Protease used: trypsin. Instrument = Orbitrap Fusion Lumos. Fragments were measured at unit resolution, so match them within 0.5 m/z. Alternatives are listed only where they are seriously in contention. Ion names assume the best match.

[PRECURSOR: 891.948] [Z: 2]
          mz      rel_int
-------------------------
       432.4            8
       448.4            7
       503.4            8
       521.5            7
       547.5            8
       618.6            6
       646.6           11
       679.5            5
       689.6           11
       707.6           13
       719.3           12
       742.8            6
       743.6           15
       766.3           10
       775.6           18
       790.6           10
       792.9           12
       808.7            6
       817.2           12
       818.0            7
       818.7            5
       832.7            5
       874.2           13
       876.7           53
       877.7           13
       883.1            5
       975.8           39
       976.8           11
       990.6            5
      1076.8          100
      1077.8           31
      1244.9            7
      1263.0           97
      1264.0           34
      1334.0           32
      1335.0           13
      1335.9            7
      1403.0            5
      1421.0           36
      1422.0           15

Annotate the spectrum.
m/z 448.4: y4
m/z 547.5: y5
m/z 646.6: y6
m/z 775.6: y7
m/z 876.7: y8
m/z 975.8: y9
m/z 1076.8: y10
m/z 1263.0: y11
m/z 1334.0: y12
m/z 1421.0: y13
m/z 521.5: b6
m/z 707.6: b7
m/z 808.7: b8
m/z 1335.9: b13
m/z 1244.9: y11-H2O
m/z 1403.0: y13-H2O
m/z 766.3: y15-H2O++
m/z 432.4: b5-H2O
m/z 503.4: b6-H2O
m/z 689.6: b7-H2O
m/z 790.6: b8-H2O
m/z 990.6: b10-H2O
m/z 679.5: a7
m/z 883.1: parent-H2O++
m/z 877.7: y8 isotope
m/z 976.8: y9 isotope
m/z 1077.8: y10 isotope
m/z 1264.0: y11 isotope
m/z 1335.0: y12 isotope
m/z 1422.0: y13 isotope

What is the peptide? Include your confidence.
YAGASAWTVTEVVDSVK (high)

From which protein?
enoyl-[acyl-carrier-protein] reductase (NADH) (SELMODRAFT_148643, D8RNK6), residues 182 to 198; the same sequence is also encoded elsewhere (other genes: 1).

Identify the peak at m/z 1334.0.
m/z: 1334.0 | Ion: y12 | Description: the last 12 residues (AWTVTEVVDSVK), charge 1+

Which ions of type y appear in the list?
y4, y5, y6, y7, y8, y9, y10, y11, y12 and y13.